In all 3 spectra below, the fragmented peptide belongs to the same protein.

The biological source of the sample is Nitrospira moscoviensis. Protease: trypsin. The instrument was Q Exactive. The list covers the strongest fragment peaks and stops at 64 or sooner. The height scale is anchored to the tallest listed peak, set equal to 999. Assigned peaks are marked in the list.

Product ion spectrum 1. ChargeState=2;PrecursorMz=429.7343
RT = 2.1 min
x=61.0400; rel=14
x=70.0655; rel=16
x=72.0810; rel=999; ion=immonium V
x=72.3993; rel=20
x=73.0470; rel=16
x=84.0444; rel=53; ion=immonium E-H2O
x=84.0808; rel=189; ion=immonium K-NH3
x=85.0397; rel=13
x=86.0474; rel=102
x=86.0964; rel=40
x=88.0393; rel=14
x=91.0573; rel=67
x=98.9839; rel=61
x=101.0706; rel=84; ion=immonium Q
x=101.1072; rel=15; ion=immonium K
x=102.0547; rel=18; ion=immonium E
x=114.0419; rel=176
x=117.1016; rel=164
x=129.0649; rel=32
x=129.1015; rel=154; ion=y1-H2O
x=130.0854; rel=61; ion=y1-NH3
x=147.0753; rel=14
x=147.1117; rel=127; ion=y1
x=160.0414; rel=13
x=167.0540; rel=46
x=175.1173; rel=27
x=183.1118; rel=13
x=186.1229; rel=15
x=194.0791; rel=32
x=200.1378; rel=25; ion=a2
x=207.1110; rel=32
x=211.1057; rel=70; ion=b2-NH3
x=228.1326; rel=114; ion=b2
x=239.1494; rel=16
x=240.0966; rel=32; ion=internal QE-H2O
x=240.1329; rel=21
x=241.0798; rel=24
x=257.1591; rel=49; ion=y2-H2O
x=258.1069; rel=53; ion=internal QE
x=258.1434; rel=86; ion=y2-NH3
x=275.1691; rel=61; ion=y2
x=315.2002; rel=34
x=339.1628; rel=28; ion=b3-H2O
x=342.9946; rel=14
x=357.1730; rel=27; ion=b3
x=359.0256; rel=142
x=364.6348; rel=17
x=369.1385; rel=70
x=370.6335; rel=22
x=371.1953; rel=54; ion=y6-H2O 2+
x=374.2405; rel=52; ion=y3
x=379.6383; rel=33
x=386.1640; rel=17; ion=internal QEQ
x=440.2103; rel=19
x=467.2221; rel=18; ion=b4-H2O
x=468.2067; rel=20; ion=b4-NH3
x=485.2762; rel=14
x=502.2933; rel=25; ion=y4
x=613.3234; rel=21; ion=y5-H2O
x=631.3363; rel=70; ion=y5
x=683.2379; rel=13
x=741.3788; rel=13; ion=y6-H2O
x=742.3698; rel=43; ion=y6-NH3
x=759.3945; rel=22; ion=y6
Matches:
- VQEQVQK | 99%

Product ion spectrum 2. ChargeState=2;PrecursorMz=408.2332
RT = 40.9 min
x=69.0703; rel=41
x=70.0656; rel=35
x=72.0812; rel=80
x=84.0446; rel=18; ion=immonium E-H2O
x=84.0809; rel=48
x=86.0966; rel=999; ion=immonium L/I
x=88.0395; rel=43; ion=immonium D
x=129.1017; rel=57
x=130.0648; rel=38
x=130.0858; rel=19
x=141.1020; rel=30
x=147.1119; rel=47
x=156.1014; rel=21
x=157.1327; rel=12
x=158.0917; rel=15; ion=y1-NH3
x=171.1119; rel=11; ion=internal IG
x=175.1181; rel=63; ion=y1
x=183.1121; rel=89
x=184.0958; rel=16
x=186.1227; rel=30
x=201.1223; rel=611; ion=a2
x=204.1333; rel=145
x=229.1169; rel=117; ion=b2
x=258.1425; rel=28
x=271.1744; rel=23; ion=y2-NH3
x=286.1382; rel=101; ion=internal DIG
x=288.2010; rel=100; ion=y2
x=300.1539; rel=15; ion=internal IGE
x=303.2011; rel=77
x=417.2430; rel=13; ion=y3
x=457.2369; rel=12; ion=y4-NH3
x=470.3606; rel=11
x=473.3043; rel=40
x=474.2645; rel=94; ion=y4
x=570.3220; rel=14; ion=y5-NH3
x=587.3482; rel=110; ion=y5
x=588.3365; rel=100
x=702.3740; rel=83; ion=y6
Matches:
- IDIGEIR | 99%

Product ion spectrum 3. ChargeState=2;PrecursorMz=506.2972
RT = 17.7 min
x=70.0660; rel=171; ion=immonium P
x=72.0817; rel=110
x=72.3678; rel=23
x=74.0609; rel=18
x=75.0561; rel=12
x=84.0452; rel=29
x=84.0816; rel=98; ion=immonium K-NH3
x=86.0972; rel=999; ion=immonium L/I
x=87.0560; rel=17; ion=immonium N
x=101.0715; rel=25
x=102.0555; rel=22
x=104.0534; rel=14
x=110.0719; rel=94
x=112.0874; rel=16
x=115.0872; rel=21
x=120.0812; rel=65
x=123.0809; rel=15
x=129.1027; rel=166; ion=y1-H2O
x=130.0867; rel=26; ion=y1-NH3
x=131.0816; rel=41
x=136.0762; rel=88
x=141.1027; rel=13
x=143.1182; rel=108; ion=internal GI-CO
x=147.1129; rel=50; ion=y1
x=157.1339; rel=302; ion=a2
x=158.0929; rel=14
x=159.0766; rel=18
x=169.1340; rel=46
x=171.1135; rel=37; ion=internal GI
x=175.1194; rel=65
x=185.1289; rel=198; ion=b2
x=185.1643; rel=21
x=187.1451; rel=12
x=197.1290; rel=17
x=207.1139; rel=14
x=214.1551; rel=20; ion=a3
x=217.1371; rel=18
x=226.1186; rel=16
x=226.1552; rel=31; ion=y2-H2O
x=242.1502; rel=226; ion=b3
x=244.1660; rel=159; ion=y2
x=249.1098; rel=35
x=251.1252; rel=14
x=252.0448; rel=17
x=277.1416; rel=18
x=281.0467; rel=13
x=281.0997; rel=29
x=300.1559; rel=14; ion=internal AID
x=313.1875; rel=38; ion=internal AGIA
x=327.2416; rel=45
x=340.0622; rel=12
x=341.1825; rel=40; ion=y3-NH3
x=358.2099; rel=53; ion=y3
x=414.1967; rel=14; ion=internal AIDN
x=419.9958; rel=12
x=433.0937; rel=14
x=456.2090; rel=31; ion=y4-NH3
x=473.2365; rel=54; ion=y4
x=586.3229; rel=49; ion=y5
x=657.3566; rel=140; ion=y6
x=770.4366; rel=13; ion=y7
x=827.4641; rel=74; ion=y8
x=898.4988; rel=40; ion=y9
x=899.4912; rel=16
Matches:
- IAGIAIDNPK | 99%

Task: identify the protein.
AsmA domain-containing protein (NITMOv2_0201, A0A0K2G6P0).

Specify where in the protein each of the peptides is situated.
IDIGEIR (46-52), IAGIAIDNPK (399-408), VQEQVQK (510-516).

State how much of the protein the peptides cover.
Sequence coverage: 24/549 residues, 4%.